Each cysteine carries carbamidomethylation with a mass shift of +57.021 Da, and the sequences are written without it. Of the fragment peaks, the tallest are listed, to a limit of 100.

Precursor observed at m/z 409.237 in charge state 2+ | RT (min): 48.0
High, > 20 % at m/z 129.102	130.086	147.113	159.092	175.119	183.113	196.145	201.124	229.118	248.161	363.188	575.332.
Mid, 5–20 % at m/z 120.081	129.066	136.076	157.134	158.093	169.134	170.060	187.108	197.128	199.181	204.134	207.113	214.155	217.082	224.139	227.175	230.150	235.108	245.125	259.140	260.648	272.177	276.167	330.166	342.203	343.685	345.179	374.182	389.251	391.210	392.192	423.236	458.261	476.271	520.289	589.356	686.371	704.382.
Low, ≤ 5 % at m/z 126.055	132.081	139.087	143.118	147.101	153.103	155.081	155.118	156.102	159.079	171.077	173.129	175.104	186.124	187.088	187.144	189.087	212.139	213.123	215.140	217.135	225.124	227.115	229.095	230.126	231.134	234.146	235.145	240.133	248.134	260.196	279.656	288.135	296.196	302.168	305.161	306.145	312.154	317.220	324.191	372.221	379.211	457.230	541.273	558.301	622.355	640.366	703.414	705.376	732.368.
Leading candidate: LDIIDTK (very high)
PTMs: none
Monoisotopic mass: 816.4593 Da
Explained intensity: 49%
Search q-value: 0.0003
From protein: 40-residue YVTN family beta-propeller (TDE_1227, Q73NC8)
Measured neutral mass: 816.459 Da
Order not shown by the fragments: none
Matched peaks: 129.102 [y1-H2O] | 130.086 [y1-NH3] | 147.113 [y1] | 189.087 [int(DT-CO)] | 199.181 [int(II-CO)] | 201.124 [a2] | 217.082 [int(DT)] | 227.175 [int(II)] | 229.118 [b2] | 230.126 [y4-NH3++] | 230.150 [y2-H2O] | 231.134 [y2-NH3] | 248.161 [y2] | 312.154 [int(IDT-H2O)] | 324.191 [b3-H2O] | 330.166 [int(IDT)] | 342.203 [b3] | 345.179 [y3-H2O] | 363.188 [y3] | 457.230 [int(DIID)] | 458.261 [y4-H2O] | 476.271 [y4] | 589.356 [y5] | 686.371 [y6-H2O] | 704.382 [y6]

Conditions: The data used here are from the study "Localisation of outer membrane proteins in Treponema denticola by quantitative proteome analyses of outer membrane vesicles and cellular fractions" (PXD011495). Sampled organism(s): Treponema denticola ATCC 35405. Conditions of this sample: strain: ATCC 35405. Digestion enzyme: trypsin. Run on Q Exactive, fragmented with HCD.